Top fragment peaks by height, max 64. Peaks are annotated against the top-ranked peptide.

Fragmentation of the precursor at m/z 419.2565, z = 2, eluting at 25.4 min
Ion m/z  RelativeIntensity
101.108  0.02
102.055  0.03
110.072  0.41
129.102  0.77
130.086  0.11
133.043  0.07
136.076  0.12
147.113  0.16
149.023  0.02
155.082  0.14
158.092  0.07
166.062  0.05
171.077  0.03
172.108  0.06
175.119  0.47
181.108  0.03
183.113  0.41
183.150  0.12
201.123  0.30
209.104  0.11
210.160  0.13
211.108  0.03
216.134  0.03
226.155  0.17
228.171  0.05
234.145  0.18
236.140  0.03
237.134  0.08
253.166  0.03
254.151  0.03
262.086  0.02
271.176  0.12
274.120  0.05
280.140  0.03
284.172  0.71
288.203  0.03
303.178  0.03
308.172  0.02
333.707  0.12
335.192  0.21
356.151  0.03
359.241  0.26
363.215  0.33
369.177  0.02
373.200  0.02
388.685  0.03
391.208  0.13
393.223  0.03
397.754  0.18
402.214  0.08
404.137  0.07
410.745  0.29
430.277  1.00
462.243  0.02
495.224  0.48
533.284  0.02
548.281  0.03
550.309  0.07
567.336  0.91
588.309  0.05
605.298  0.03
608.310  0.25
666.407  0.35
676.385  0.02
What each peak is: 175.12 (y1), 288.20 (y2), 359.24 (y3), 430.28 (y4), 567.34 (y5), 284.17 (y5^2+), 666.41 (y6), 333.71 (y6^2+), 172.11 (b1), 271.18 (b2), 550.31 (b5), 158.09 (y1-NH3), 253.17 (b2-H2O), 254.15 (b2-NH3), 391.21 (b3-NH3), 462.24 (b4-NH3), 533.28 (b5-NH3), 410.75 (precursor-NH3^2+), 181.11 (int(HA-CO)), 209.10 (int(HA)), 237.13 (int(VH)), 280.14 (int(HAA)), 308.17 (int(VHA)), 393.22 (int(HAAI)), 101.11 (K immonium), 110.07 (H immonium)
Proposed sequence: [Carbamyl]-KVHAAIR
Match confidence: 90%
Formula: C36H64N14O9 | Precursor mass error: +0.4 ppm | Matched intensity: 53% | Cleavages seen: 6 of 6 | Measured neutral mass: 836.498 Da

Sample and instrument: Proteolytic enzyme: trypsin. Spectra were acquired on Q Exactive.